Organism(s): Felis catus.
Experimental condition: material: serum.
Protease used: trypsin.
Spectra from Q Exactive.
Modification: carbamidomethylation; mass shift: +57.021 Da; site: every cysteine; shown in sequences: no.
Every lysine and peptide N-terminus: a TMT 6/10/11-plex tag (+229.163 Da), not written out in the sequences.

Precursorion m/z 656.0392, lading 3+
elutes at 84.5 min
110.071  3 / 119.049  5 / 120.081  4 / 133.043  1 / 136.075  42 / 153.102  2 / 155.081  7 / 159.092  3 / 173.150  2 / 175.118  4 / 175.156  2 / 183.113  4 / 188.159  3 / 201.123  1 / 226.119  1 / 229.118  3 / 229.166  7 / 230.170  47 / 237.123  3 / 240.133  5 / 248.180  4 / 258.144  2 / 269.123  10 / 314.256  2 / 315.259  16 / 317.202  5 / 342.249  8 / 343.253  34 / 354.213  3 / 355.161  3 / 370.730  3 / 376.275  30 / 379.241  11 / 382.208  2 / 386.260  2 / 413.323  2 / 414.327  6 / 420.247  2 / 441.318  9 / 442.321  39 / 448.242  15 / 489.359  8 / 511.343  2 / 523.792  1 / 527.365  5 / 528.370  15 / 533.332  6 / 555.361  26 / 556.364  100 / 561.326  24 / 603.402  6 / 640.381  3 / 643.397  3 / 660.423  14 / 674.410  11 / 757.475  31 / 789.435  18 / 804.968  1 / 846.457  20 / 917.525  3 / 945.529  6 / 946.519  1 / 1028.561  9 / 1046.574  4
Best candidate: SMIIDGVTYPGNIK - 0.99
Chemical formula: C83[13C]8H150N18[15N]2O25S
Precursor error: -2.7 ppm
Matched intensity: 50%
Bond coverage: 13 of 13
From protein: Inter-alpha-trypsin inhibitor heavy chain 4 (ITIH4, A0ABI7XZM6)
Protein positions: 138-151
Ion assignments:
110.071  3 ? / 119.049  5 ? / 120.081  4 ? / 133.043  1 ? / 136.075  42 imm Y / 153.102  2 ? / 155.081  7 ? / 159.092  3 ? / 173.150  2 ? / 175.118  4 ? / 175.156  2 ? / 183.113  4 ? / 188.159  3 ? / 201.123  1 ? / 226.119  1 ? / 229.118  3 ? / 229.166  7 ? / 230.170  47 tag ion / 237.123  3 ? / 240.133  5 int. GVT-H2O / 248.180  4 ? / 258.144  2 int. GVT / 269.123  10 int. PGN / 314.256  2 ? / 315.259  16 ? / 317.202  5 b1 / 342.249  8 ? / 343.253  34 ? / 354.213  3 ? / 355.161  3 ? / 370.730  3 y5-NH3^2+ / 376.275  30 y1 / 379.241  11 y5^2+ / 382.208  2 int. PGNI / 386.260  2 ? / 413.323  2 ? / 414.327  6 ? / 420.247  2 a2 / 441.318  9 ? / 442.321  39 ? / 448.242  15 b2 / 489.359  8 y2 / 511.343  2 ? / 523.792  1 ? / 527.365  5 ? / 528.370  15 ? / 533.332  6 a3 / 555.361  26 ? / 556.364  100 ? / 561.326  24 b3 / 603.402  6 y3 / 640.381  3 ? / 643.397  3 y4-NH3 / 660.423  14 y4 / 674.410  11 b4 / 757.475  31 y5 / 789.435  18 b5 / 804.968  1 ? / 846.457  20 b6 / 917.525  3 a7 / 945.529  6 b7 / 946.519  1 ? / 1028.561  9 b8-H2O / 1046.574  4 b8